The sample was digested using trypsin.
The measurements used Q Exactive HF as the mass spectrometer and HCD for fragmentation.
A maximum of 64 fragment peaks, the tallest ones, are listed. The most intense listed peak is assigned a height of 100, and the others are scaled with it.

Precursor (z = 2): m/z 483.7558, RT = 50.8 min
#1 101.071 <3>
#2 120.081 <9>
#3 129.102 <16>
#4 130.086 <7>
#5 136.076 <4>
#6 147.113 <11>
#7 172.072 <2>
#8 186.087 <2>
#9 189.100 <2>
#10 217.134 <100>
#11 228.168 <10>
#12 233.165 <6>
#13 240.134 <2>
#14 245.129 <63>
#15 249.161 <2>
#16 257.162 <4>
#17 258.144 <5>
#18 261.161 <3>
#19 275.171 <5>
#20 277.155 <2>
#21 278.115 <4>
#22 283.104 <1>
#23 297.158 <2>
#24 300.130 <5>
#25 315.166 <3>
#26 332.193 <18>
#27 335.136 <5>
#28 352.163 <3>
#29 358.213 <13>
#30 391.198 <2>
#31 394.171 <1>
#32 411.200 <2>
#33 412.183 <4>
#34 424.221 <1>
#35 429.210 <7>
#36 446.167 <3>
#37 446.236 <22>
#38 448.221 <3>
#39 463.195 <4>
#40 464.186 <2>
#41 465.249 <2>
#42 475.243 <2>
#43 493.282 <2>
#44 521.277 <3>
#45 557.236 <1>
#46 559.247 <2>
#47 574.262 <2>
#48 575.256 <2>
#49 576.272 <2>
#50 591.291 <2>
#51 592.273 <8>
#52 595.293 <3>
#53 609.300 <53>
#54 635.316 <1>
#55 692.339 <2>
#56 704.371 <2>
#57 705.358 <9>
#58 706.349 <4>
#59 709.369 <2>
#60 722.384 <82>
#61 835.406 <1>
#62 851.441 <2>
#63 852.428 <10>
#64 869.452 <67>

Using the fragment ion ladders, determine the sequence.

Precursor: m/z 483.7558; charge: 2+; neutral mass: 965.497 Da.

The y ions, taken from the C-terminus, build up from water plus a proton (19.018):
y1 147.113: +128.095 = K
y2 275.171: +128.058 = Q
y3 332.193: +57.022 = G
y4 446.236: +114.043 = N
y5 609.300: +163.064 = Y
y6 722.384: +113.084 = L/I
y7 869.452: +147.068 = F
Taking the last y ion from MH+ leaves 97.05 = P

b ladder as read from the N-terminus, with a proton (1.007) as the base:
b2 245.129: +244.122 = maybe F + P, or L/I + M; order not shown
b3 358.213: +113.084 = L/I
b4 521.277: +163.064 = Y
b5 635.316: +114.039 = N
b6 692.339: +57.023 = G
The last b ion falls 256.15 short of MH+ minus water, which corresponds to maybe K + Q; order not shown

The matching peptide is PFIYNGQK; 965.497 Da is its calculated mass. The mass differences alone cannot distinguish L from I.

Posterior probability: 0.99
Assignments:
m/z 217.134: a(2)
m/z 722.384: y(6)
m/z 869.452: y(7)
m/z 245.129: b(2)
m/z 609.300: y(5)
m/z 446.236: y(4)
m/z 332.193: y(3)
m/z 129.102: y(1)-18
m/z 358.213: b(3)
m/z 147.113: y(1)
m/z 852.428: y(7)-17
m/z 705.358: y(6)-17
m/z 120.081: imm. F
m/z 592.273: y(5)-17
m/z 429.210: y(4)-17
m/z 130.086: y(1)-17
m/z 233.165: FI-28 internal
m/z 258.144: y(2)-17
m/z 300.130: NGQ internal
m/z 335.136: YNG internal
m/z 275.171: y(2)
m/z 278.115: YN internal
m/z 136.076: imm. Y
m/z 463.195: YNGQ internal
m/z 257.162: y(2)-18
m/z 261.161: FI internal
m/z 521.277: b(4)
m/z 448.221: IYNG internal
m/z 101.071: imm. Q
m/z 315.166: y(3)-17
m/z 172.072: NG internal
m/z 391.198: IYN internal
m/z 493.282: a(4)
m/z 277.155: IY internal
m/z 186.087: GQ internal
m/z 249.161: IY-28 internal
m/z 692.339: b(6)
m/z 475.243: precursor-17(2+)
m/z 635.316: b(5)
m/z 424.221: FIY internal